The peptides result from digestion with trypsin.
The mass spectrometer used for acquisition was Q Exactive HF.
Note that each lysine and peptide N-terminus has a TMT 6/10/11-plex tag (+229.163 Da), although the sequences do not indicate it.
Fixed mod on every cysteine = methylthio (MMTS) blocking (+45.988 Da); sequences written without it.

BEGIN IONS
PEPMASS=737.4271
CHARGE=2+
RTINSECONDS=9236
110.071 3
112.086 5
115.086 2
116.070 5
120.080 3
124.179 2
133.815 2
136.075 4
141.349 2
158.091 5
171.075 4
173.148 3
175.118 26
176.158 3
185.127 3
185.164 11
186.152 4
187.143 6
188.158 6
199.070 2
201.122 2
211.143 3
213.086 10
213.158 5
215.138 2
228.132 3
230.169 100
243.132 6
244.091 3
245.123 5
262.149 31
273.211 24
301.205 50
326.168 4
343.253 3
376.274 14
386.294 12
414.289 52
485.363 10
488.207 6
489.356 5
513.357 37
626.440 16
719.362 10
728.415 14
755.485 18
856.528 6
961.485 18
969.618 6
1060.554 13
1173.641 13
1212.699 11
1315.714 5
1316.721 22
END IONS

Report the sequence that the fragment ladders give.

With m/z 737.4271 and charge 2+, the precursor has a neutral mass of 1472.840 Da.

y-ion ladder, read starting at the C-terminus, from H2O plus a proton (19.018):
y1 175.118: +156.100 = R
y2 262.149: +87.031 = S
y ion 719.362: +457.213 = a gap (residues unknown)
y ion 961.485: +242.123 = perhaps E + L/I (order unknown)
y ion 1060.554: +99.069 = V
y ion 1173.641: +113.087 = L/I
Whole peptide (MH+) minus the last y ion: 300.21 = A with the terminal +229.16

b ladder as read from the N-terminus, with a proton (1.007) as the base:
b1 301.205: +300.198 = A with the terminal +229.16
b2 414.289: +113.084 = L/I
b3 513.357: +99.068 = V
b4 626.440: +113.083 = L/I
b5 755.485: +129.045 = E
b6 856.528: +101.043 = T
b7 969.618: +113.090 = L/I
b9 1212.699: +243.081 = perhaps D + Q, or E + N, or G + W (order unknown)
(MH+ - H2O) less the final b ion: 243.14 = perhaps R + S (order unknown)

Together the steps give ALVLETL<243.081>SR, with each open stretch written as its mass. L is written for L/I.

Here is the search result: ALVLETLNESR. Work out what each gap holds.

The gap of 243.081 is NE, calculated 243.086.
Total: 1472.840 Da calculated, 1472.840 Da from the precursor.

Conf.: very strong
Peak annotations: 112.086 [R-NH3 immonium], 158.091 [y1-NH3], 175.118 [y1], 185.164 [LV-CO internal], 187.143 [TL-CO internal], 213.158 [LV internal], 215.138 [TL internal], 228.132 [LN internal], 230.169 [cleaved tag], 243.132 [LE internal], 244.091 [NE internal], 245.123 [y2-NH3], 262.149 [y2], 273.211 [a1], 301.205 [b1], 386.294 [a2], 414.289 [b2], 485.363 [a3], 488.207 [y4-NH3], 513.357 [b3], 626.440 [b4], 719.362 [y6], 728.415 [precursor-H2O^2], 755.485 [b5], 856.528 [b6], 961.485 [y8], 969.618 [b7], 1060.554 [y9], 1173.641 [y10], 1212.699 [b9]